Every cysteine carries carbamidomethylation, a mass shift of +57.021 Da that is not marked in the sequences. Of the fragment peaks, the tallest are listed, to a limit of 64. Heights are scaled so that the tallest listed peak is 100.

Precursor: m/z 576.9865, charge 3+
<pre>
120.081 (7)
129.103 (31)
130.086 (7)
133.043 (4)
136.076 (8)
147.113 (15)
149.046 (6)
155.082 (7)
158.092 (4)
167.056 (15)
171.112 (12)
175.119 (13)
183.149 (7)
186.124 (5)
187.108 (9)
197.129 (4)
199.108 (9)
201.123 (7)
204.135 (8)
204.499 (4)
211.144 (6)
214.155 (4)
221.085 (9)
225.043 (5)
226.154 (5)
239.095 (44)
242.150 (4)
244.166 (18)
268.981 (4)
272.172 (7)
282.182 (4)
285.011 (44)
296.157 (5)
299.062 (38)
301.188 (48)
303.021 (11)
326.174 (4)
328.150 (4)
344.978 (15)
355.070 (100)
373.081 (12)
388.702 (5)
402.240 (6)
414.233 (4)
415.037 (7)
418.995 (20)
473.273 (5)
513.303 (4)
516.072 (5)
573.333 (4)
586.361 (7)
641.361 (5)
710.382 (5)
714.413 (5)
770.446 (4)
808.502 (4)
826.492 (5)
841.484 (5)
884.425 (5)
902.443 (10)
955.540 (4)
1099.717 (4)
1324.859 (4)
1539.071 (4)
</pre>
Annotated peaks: y1 +K = 147.113, y2 +G = 204.135, y3 +P = 301.188, y4 +T = 402.240, y5 +A = 473.273, y6 +I = 586.361, y7 +Q = 714.413, b2 +KP = 226.154, b6 = 641.361, b8 +CT = 902.443, y1-18 = 129.103, y1-17 = 130.086, y2-18 = 186.124, y2-17 = 187.108, b8-18 = 884.425, C(cam) immonium = 133.043
Suggested sequence: KPLTSNCTIQIATPGK
Assignment confidence: 0.99
Molecular formula: C74H129N21O24S | Matched intensity: 25% | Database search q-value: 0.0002 | Taxon: Homo sapiens

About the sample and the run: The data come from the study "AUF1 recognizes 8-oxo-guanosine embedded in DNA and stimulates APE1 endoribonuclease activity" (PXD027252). Sample source (organism): Homo sapiens. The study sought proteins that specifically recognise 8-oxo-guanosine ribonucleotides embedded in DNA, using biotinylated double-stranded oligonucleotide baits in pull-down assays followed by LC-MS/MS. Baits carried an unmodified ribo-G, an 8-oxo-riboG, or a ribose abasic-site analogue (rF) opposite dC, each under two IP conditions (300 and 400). Enzymatic digestion was performed using trypsin. For these measurements the instrument was Q Exactive and fragmentation was done by HCD.